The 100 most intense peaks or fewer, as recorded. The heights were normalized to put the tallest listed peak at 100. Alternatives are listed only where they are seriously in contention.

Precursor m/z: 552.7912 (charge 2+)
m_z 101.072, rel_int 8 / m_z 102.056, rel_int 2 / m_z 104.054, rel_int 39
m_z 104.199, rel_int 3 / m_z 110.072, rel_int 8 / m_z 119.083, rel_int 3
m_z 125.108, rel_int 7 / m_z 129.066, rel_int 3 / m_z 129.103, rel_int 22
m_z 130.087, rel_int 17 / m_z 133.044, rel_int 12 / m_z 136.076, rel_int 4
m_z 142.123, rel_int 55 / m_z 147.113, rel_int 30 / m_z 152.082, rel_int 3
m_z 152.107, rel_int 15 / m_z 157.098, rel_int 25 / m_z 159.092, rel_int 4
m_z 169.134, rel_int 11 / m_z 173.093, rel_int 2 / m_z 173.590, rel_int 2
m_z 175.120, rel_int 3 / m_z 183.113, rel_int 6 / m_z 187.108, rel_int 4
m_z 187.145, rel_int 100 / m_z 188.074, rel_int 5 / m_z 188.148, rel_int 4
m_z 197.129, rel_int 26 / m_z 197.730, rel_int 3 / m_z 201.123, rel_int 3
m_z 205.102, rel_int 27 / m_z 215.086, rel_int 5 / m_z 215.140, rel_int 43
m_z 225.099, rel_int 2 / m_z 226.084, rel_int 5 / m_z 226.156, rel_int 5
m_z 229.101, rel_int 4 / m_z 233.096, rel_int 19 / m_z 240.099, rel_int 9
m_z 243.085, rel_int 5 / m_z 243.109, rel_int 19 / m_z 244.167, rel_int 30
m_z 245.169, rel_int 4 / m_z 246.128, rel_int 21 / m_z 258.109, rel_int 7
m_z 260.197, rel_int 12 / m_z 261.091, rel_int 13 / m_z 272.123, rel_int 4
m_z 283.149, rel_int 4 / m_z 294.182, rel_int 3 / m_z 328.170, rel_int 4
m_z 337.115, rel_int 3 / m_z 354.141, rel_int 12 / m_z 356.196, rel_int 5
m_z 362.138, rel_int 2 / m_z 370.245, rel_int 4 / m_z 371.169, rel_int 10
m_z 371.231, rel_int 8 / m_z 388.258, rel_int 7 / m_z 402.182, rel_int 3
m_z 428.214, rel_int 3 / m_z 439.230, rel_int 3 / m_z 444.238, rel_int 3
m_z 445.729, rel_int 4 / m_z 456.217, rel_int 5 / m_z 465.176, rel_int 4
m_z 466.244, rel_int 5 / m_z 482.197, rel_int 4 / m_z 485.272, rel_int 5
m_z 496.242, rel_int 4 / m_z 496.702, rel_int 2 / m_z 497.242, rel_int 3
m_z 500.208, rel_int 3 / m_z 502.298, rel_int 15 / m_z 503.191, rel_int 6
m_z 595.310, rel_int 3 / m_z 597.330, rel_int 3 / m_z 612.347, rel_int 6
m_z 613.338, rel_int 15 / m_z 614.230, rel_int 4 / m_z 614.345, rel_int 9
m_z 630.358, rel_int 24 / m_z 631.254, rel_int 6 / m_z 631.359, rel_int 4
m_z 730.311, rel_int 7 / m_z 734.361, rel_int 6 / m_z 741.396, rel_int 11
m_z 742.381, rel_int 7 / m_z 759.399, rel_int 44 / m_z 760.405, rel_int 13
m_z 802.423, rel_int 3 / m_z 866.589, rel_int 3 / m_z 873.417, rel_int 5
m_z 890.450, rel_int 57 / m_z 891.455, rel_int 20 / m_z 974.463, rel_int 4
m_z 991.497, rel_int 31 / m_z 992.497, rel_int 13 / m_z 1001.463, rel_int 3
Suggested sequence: ITMEQNQIK, probability 0.99
Modifications: none
Molecular formula: C46H81N13O16S
Theoretical neutral mass: 1103.5645 Da
Precursor error: +3.0 ppm
Share of listed intensity explained: 67%
Cleavages seen: 8 of 8
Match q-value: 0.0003
Source protein: Apolipoprotein B-100 (LOC106571178, A0A1S3M854)
Neutral mass: 1103.568 Da
Order not shown by the fragments: none
Peak labels: 101.072 is Q immonium; 102.056 is E immonium; 104.054 is M immonium; 129.103 is y1-H2O; 130.087 is y1-NH3; 147.113 is y1; 187.145 is a2; 188.148 is a2 13C; 197.129 is b2-H2O; 205.102 is internal TM-CO; 215.086 is internal TM-H2O; 215.140 is b2; 233.096 is internal TM; 240.099 is internal EQ-H2O; 243.109 is internal QN; 258.109 is internal EQ; 260.197 is y2; 261.091 is internal ME; 328.170 is b3-H2O; 356.196 is internal NQI; 362.138 is internal TME; 370.245 is y3-H2O; 371.169 is internal QNQ; 371.231 is y3-NH3; 388.258 is y3; 445.729 is y7^2; 485.272 is y4-NH3; 496.242 is y8^2; 500.208 is internal EQNQ; 502.298 is y4; 503.191 is internal MEQN; 613.338 is y5-NH3; 614.345 is y5-NH3 13C; 630.358 is y5; 631.359 is y5 13C; 741.396 is y6-H2O; 742.381 is y6-NH3; 759.399 is y6; 760.405 is y6 13C; 873.417 is y7-NH3; 890.450 is y7; 891.455 is y7 13C; 974.463 is y8-NH3; 991.497 is y8; 992.497 is y8 13C

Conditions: Sample source (organism): Salmo salar. Experimental condition: material: blood serum. Enzymatic digestion was performed using trypsin. The instrument was Q Exactive, and the fragmentation method was HCD.